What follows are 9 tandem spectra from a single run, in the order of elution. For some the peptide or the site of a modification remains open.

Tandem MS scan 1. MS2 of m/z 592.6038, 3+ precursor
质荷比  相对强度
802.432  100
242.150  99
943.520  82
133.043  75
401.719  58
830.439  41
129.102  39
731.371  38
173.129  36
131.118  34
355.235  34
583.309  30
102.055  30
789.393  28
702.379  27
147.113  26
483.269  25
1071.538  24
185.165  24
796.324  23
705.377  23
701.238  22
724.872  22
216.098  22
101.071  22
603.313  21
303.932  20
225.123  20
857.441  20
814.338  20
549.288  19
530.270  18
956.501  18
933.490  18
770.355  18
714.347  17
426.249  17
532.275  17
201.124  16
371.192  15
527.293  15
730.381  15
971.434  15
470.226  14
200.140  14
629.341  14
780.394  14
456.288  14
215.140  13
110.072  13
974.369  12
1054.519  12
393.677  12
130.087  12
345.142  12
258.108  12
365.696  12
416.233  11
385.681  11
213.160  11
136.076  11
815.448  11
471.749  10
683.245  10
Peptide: DAM[Oxidation]HETLC[Carbamidomethyl]PGVTDVSK
Estimated probability: 90%
Measured neutral mass: 1774.790 Da; Order not shown by the fragments: D1-L7, G10-V11, T12-S15
Identified fragments: 802.432 = y8, 133.043 = immonium C(cam), 401.719 = y8²⁺, 129.102 = y1-H2O, 102.055 = immonium E, 147.113 = y1, 796.324 = b7-H2O, 705.377 = y7, 814.338 = b7, 549.288 = y5, 470.226 = int(PGVTD), 110.072 = immonium H, 974.369 = b8, 130.087 = y1-NH3, 683.245 = b6-H2O

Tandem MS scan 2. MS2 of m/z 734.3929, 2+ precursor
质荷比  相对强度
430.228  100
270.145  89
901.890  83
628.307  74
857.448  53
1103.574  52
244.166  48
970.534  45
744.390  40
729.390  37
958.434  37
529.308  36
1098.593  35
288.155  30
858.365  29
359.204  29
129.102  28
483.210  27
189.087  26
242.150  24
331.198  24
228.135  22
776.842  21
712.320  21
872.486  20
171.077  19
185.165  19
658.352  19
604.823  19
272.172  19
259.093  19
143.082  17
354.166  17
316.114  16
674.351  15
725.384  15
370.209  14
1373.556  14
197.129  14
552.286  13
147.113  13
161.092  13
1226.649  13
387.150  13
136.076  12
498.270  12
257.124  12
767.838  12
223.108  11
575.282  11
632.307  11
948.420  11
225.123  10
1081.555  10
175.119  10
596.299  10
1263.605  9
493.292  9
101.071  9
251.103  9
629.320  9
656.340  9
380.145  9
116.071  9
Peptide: none found
Measured neutral mass: 1466.771 Da

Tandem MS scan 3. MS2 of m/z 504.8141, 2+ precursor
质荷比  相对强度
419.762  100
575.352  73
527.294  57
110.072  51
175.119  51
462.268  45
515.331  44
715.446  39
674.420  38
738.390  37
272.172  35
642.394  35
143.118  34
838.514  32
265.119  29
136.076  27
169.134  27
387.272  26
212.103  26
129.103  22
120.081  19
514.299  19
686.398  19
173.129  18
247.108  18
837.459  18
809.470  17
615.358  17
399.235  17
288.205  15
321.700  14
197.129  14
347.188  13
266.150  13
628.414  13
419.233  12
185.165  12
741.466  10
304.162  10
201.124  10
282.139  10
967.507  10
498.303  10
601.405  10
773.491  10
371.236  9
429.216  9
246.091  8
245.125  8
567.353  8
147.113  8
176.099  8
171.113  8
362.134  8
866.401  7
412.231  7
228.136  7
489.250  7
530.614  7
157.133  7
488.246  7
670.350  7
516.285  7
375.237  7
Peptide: GIPVKLEPR
Estimated probability: 99%
Measured neutral mass: 1007.614 Da; Order not shown by the fragments: G1-I2, L6-E7
Identified fragments: 419.762 = y7²⁺, 175.119 = y1, 272.172 = y2, 642.394 = y5, 143.118 = a2, 838.514 = y7, 514.299 = y4, 321.700 = y5²⁺, 741.466 = y6, 371.236 = y6²⁺, 567.353 = int(PVKLE), 171.113 = b2

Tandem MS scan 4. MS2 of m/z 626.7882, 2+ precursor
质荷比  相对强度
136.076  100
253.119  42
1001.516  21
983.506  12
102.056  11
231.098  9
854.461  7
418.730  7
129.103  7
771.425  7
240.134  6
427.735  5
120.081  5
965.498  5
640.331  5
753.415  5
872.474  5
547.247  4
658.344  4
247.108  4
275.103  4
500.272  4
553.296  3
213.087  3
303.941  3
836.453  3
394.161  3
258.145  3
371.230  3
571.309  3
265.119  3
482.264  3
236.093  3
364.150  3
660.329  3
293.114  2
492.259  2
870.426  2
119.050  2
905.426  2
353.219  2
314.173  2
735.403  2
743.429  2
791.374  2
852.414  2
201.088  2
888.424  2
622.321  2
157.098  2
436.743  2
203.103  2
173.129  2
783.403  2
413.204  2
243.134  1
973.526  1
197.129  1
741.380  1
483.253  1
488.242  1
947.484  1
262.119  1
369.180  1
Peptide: unknown
Measured neutral mass: 1251.562 Da

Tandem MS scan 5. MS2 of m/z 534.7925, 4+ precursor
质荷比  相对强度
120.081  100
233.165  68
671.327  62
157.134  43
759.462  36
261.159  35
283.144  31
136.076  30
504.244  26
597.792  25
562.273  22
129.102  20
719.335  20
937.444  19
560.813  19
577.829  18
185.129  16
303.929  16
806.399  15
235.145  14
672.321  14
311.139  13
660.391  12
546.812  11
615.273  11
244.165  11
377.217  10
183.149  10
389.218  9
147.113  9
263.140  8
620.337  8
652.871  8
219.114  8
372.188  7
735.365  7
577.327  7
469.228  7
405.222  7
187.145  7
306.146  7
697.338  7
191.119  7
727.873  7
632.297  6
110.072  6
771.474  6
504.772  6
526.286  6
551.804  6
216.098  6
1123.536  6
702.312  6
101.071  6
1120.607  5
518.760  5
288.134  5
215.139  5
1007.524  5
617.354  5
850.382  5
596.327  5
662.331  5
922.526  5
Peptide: ALPGHLKPFETLLSQN[Deamidated]QGGK
Estimated probability: 85%
Measured neutral mass: 2135.141 Da; Order not shown by the fragments: A1-L2, P3-T11
Identified fragments: 120.081 = immonium F, 157.134 = a2, 261.159 = y3, 504.244 = y5, 129.102 = y1-H2O, 719.335 = y7, 185.129 = b2, 615.273 = y6-NH3, 389.218 = y4, 147.113 = y1, 652.871 = b12²⁺, 372.188 = y4-NH3, 632.297 = y6, 110.072 = immonium H, 702.312 = y7-NH3, 101.071 = immonium Q, 596.327 = b11²⁺

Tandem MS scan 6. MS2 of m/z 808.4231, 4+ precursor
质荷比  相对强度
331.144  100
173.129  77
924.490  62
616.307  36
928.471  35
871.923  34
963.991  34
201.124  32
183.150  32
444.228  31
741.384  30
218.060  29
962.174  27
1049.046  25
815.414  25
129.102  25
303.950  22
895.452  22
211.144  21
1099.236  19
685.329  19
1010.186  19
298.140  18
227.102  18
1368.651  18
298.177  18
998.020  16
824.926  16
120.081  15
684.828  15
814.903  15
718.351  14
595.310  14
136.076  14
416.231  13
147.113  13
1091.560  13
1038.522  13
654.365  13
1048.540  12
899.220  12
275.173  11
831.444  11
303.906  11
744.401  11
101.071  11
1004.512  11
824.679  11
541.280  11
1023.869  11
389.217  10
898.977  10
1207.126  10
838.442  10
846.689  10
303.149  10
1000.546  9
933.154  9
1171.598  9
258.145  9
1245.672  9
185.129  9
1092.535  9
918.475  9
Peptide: SLPYKGGNTLTGLALNFIFENSFKPEAGSR isolated at M+2
Estimated probability: 90%
Measured neutral mass: 3229.663 Da (M+2 peak); Order not shown by the fragments: S1-L2, Y4-T9, L10-T11, F19-E20, N21-F23, P25-R30
Identified fragments: 173.129 = a2, 616.307 = y6, 928.471 = y16²⁺, 871.923 = y15²⁺, 963.991 = y17²⁺, 201.124 = b2, 741.384 = y13²⁺, 1049.046 = y19²⁺, 685.329 = y12²⁺ 13C, 1010.186 = y28³⁺, 298.140 = int(PEA), 1368.651 = y12, 298.177 = b3, 120.081 = immonium F, 684.828 = y12²⁺, 814.903 = y14²⁺, 595.310 = b12²⁺, 136.076 = immonium Y, 744.401 = y7, 389.217 = int(PYK), 1171.598 = b12-H2O, 1092.535 = y10, 918.475 = b9

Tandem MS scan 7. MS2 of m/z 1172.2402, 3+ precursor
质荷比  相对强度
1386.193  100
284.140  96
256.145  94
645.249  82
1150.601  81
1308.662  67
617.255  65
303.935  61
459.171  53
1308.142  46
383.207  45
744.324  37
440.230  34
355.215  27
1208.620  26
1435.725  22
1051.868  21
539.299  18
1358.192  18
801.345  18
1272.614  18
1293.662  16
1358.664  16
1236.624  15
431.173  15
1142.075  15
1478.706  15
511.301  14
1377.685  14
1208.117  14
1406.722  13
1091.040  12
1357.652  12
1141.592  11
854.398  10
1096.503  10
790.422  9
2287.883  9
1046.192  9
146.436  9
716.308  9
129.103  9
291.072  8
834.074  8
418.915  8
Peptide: C[Pyro-carbamidomethyl]FAPWVGVAEDPVTGSTHTLLGPYWSEELGKK
Estimated probability: 35%
Measured neutral mass: 3513.699 Da
Identified fragments: 1386.193 = y26²⁺, 284.140 = int(PW), 256.145 = int(PW-CO), 645.249 = b5, 1150.601 = y21²⁺, 617.255 = a5, 459.171 = b4, 1308.142 = y24²⁺, 383.207 = int(PWV), 744.324 = b6, 440.230 = int(PWVG), 1208.620 = y22²⁺ 13C, 1435.725 = y27²⁺, 1051.868 = y29³⁺, 539.299 = int(PWVGV), 801.345 = b7, 1272.614 = y23²⁺, 1293.662 = y11, 1236.624 = y10, 431.173 = a4, 1142.075 = y21-NH3²⁺, 1377.685 = y26-NH3²⁺, 1208.117 = y22²⁺, 1406.722 = y12, 1141.592 = y21-H2O²⁺, 790.422 = y7, 129.103 = y1-H2O

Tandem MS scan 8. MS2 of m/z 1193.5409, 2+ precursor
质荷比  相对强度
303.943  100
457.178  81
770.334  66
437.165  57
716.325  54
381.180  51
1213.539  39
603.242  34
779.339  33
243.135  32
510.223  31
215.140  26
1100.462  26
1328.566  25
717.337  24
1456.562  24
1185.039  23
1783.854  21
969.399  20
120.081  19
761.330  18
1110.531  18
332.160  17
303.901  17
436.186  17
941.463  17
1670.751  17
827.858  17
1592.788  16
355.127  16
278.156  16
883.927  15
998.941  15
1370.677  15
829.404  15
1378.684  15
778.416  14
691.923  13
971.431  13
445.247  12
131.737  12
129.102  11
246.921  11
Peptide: EENLSMHQMLDQTLLELN[Ammonia-loss]NM
Estimated probability: 20%
Not ruled out: EENLSMHQMLDQTLLELNN[Ammonia-loss]M, probability 20%
Measured neutral mass: 2385.067 Da
Identified fragments (top candidate): 457.178 = y4-NH3, 770.334 = b13-H2O²⁺, 716.325 = y6, 1213.539 = b10, 603.242 = y5, 779.339 = b13²⁺, 243.135 = int(LE), 215.140 = int(TL), 1100.462 = b9, 1328.566 = b11, 1185.039 = precursor-NH3²⁺, 1783.854 = b15, 969.399 = b8, 1670.751 = b14, 355.127 = b3-H2O, 829.404 = y7

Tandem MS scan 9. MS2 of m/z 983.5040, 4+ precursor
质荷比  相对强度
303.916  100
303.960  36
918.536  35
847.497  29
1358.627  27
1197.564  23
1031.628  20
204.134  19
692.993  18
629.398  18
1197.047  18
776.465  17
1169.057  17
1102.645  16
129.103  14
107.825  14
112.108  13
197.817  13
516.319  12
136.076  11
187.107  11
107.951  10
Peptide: SVLVTTGFPTHFN[Deamidated]HEPPEETDGPPGAIALAAFLQALGK
Estimated probability: 50%
Not ruled out: SVLVTTGFPTHFNHEPPEETDGPPGAIALAAFLQALGK isolated at M+1, probability 10%
Measured neutral mass: 3929.987 Da
Identified fragments (top candidate): 918.536 = y9, 847.497 = y8, 1358.627 = b26²⁺, 1197.564 = b22²⁺, 1031.628 = y10, 204.134 = y2, 629.398 = y6, 776.465 = y7, 1169.057 = b21²⁺, 1102.645 = y11, 129.103 = y1-H2O, 516.319 = y5, 187.107 = b2

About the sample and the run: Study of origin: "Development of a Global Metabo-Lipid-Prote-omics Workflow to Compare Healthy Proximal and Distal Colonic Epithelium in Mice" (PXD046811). The sample was prepared from Mus musculus. Recorded for this sample: genotype: wild type; health: healthy. Proteins were subjected to digestion with trypsin. Spectra from Q Exactive HF-X, fragmentation method HCD.